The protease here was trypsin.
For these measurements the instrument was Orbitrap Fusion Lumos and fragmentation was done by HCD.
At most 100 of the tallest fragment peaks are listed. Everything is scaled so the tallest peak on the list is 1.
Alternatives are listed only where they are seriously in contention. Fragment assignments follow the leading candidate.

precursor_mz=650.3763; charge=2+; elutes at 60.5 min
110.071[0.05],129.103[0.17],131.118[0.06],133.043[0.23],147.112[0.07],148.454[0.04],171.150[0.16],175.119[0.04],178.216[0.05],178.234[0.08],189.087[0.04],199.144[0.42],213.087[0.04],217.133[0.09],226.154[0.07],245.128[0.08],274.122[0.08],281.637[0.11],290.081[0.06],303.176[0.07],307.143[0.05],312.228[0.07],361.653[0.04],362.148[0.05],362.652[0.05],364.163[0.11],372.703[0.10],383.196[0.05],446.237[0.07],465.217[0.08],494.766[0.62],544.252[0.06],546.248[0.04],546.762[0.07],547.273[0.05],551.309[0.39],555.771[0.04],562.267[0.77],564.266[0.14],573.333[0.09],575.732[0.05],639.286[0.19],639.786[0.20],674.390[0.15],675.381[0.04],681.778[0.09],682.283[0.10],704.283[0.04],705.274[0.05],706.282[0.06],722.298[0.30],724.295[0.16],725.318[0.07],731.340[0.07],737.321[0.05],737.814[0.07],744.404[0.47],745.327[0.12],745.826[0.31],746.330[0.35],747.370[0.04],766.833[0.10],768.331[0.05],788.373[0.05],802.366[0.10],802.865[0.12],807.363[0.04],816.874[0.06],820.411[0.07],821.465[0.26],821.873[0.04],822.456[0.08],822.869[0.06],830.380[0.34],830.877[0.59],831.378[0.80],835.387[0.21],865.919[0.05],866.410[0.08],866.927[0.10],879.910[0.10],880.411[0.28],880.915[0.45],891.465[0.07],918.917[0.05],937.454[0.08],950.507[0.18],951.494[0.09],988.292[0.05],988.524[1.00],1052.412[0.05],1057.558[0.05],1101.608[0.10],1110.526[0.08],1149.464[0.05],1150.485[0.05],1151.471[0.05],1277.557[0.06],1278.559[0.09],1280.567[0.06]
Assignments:
y1 +R: 175.119
y2 +Q: 303.176
y6: 744.404
y6^2: 372.703
y7 +F: 891.465
y7^2: 446.237
y8 +P: 988.524
y8^2: 494.766
y9 +L: 1101.608
y9^2: 551.309
b2 +VV: 199.144
b3 +L: 312.228
a2: 171.150
Peptide: VVLPFPSKEQR
Est. probability: 99%
Other contenders: -
Mods: none | Theoretical neutral mass: 1298.7347 Da | Explained intensity: 25% | Cleavages seen: 6 of 10 | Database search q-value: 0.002 | Observed mass: 1298.738 Da | Cleavage: one end was not made by the enzyme | Residues whose order the peaks leave open: P6-E9